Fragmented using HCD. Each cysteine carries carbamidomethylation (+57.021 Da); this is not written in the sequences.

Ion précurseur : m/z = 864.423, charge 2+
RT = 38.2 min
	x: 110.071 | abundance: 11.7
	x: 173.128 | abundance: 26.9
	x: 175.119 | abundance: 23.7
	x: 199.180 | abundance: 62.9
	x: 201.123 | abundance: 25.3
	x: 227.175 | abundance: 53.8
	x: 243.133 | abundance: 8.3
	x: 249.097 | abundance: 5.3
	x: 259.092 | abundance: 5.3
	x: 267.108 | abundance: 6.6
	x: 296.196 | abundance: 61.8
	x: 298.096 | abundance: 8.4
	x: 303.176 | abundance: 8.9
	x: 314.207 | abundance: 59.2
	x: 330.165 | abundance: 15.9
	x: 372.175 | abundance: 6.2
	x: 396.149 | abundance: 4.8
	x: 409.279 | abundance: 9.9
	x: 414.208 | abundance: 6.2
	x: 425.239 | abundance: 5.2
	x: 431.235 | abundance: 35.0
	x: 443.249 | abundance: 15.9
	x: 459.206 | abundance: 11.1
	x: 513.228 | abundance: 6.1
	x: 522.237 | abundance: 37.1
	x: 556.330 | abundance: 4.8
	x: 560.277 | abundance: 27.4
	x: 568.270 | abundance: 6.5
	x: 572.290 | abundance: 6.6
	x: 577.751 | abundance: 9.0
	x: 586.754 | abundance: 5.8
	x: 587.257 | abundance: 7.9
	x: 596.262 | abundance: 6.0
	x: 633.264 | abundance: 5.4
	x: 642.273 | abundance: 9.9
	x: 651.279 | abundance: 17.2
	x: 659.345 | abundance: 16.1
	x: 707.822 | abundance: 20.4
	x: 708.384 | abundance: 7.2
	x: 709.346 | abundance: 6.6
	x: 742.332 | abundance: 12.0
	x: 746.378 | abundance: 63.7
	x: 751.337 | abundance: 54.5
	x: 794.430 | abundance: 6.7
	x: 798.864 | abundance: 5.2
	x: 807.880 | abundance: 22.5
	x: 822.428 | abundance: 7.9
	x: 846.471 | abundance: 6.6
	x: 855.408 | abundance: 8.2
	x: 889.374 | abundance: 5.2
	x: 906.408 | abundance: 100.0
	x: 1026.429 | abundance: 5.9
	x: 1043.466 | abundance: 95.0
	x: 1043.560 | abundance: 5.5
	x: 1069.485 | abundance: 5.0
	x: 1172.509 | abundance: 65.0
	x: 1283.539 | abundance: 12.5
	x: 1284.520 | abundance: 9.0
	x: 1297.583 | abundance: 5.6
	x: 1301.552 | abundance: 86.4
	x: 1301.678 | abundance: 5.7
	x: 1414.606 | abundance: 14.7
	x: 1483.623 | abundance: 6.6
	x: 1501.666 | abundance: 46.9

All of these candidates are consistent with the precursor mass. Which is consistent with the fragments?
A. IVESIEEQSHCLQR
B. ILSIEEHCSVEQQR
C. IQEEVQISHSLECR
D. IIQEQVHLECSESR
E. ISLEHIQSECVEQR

Choose B, ILSIEEHCSVEQQR. Matched b and y ions per candidate: 3 for A, 21 for B, 2 for C, 5 for D and 7 for E.

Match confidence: 99%
What each peak is: 110.071 [imm. H] | 173.128 [LS-28 internal] | 175.119 [y1] | 199.180 [a2] | 201.123 [LS internal] | 227.175 [b2] | 243.133 [IE internal] | 249.097 [EH-18 internal] | 259.092 [EE internal] | 267.108 [EH internal] | 296.196 [b3-18] | 298.096 [HC internal] | 303.176 [y2] | 314.207 [b3] | 330.165 [SIE internal] | 372.175 [IEE internal] | 396.149 [EEH internal] | 409.279 [b4-18] | 414.208 [y3-17] | 431.235 [y3] | 443.249 [LSIE internal] | 459.206 [SIEE internal] | 513.228 [y8-18^2] | 522.237 [y8^2] | 556.330 [b5] | 560.277 [y4] | 577.751 [y9-18^2] | 586.754 [y9^2] | 587.257 [y9^2+i] | 642.273 [y10-18^2] | 651.279 [y10^2] | 659.345 [y5] | 707.822 [y11^2] | 742.332 [y12-18^2] | 746.378 [y6] | 751.337 [y12^2] | 807.880 [y13^2] | 822.428 [b7] | 855.408 [precursor-18^2] | 889.374 [y7-17] | 906.408 [y7] | 1043.466 [y8] | 1172.509 [y9] | 1283.539 [y10-18] | 1284.520 [y10-17] | 1301.552 [y10] | 1501.666 [y12]